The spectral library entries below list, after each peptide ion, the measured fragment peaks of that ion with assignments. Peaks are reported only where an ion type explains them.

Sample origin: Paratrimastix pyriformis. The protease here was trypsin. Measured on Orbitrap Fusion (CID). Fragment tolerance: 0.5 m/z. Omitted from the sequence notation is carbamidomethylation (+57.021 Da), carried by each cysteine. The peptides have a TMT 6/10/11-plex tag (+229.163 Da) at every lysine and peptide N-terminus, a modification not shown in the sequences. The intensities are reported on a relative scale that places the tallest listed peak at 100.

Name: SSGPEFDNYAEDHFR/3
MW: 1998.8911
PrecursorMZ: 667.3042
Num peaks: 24
230.24 17 y3²⁺
322.23 18 y2
387.89 15 y6²⁺
417.74 18 b6²⁺
459.22 26 y3
461.30 36 b3
469.49 16 y7²⁺
526.15 31 y8²⁺
532.39 16 b8²⁺
574.15 33 y4
583.84 16 y9²⁺
613.71 67 b9²⁺
649.07 15 b10²⁺ or y10-NH3²⁺
661.60 28 precursor-H2O³⁺
687.29 88 b5
688.38 34 b5 isotope
703.20 50 y5
774.31 100 y6
834.34 18 b6
937.37 21 y7
949.45 48 b7
950.63 21 b7 isotope
1063.50 34 b8
1064.54 26 b8 isotope
Est. probability: 99%

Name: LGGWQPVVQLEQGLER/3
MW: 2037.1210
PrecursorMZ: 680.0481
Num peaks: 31
304.24 14 y2
386.28 13 b5²⁺
434.96 21 b6²⁺
474.27 37 y4
475.32 12 y4 isotope
484.49 52 b7²⁺
486.89 12 y8²⁺
534.01 76 b8²⁺
536.27 15 y9²⁺
597.75 13 b9²⁺
602.28 26 y5
603.29 10 y5 isotope
634.65 68 y11²⁺
643.42 10 b4
654.74 100 b10²⁺
719.26 21 b11²⁺
731.29 46 y6
732.33 20 y6 isotope
771.43 93 b5
772.62 41 b5 isotope
783.24 10 b12²⁺
844.46 26 y7
845.52 14 y7 isotope
868.39 26 b6 or b14²⁺
932.93 10 b15²⁺
967.56 22 b7
972.53 26 y8
1066.67 15 b8
1071.63 21 y9
1072.61 13 y9 isotope
1267.78 9 y11
Est. probability: 99%

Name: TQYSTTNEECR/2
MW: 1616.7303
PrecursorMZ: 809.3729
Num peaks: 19
331.24 19 b1
335.20 54 y2
459.28 32 b2
464.17 32 y3
594.17 26 a3
622.24 30 b3
690.21 15 y5-NH3
709.19 20 b4
800.27 80 precursor-H2O²⁺
911.31 19 b6
996.36 47 y8
997.38 14 y8 isotope
1025.51 20 b7
1154.59 58 b8
1159.50 46 y9
1283.71 100 b9
1284.74 14 b9 isotope
1287.67 27 y10
1443.68 14 b10
Est. probability: 99%